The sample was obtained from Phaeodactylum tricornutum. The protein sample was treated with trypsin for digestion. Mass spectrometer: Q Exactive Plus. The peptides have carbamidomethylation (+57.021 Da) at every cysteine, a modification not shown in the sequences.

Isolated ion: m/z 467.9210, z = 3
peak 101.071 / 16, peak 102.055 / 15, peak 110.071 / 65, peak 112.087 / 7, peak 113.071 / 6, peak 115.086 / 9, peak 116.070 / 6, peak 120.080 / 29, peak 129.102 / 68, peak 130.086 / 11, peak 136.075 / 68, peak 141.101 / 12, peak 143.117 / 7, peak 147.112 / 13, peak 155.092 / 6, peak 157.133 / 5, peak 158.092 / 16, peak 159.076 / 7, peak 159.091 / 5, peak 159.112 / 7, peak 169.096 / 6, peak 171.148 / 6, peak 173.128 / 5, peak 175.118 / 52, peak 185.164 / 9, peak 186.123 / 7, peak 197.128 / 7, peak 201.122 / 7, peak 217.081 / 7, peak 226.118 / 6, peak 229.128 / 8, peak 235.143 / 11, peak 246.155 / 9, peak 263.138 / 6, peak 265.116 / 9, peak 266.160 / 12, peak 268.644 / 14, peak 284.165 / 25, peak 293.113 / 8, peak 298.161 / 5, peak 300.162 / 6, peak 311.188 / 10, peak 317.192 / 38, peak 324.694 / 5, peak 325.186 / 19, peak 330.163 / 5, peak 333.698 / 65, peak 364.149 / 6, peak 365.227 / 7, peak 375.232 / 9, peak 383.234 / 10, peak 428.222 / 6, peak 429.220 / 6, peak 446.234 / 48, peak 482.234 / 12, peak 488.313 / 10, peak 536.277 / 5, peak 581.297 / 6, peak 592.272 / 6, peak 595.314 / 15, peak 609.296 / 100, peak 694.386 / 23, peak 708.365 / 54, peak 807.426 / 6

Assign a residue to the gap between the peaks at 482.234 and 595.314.
The spacing comes out at 113.080. That corresponds to leucine or isoleucine (L/I), residue mass 113.084.

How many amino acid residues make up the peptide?
12 residues.

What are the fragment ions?
- 175.118: y1 +R
- 246.155: y2 +A
- 317.192: y3 +A
- 446.234: y4 +E
- 609.296: y5 +Y
- 708.365: y6 +V
- 807.426: y7 +V
- 266.160: b2 +HK
- 482.234: b4 +SE
- 595.314: b5 +L
- 298.161: b5(2+)
- 694.386: b6 +V
- 158.092: y1-NH3
- 229.128: y2-NH3
- 300.162: y3-NH3
- 428.222: y4-H2O
- 592.272: y5-NH3
- 217.081: int(SE)
- 235.143: int(VY-CO)
- 263.138: int(VY)
- 265.116: int(YE-CO)
- 293.113: int(YE)
- 330.163: int(SEL)
- 364.149: int(YEA)
- 102.055: E immonium
- 110.071: H immonium
- 112.087: R-NH3 immonium
- 136.075: Y immonium

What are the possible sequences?
HKSELVVYEAAR, high, 98%

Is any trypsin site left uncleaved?
Missed cleavage count: 1; located after K2.

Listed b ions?
b2, b4, b5 and b6.

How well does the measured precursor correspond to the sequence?
The expected m/z is 467.9210, making the error 0.0 ppm.

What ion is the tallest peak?
Peak m/z 609.296 -> y5: the last 5 residues (YEAAR), charge 1+.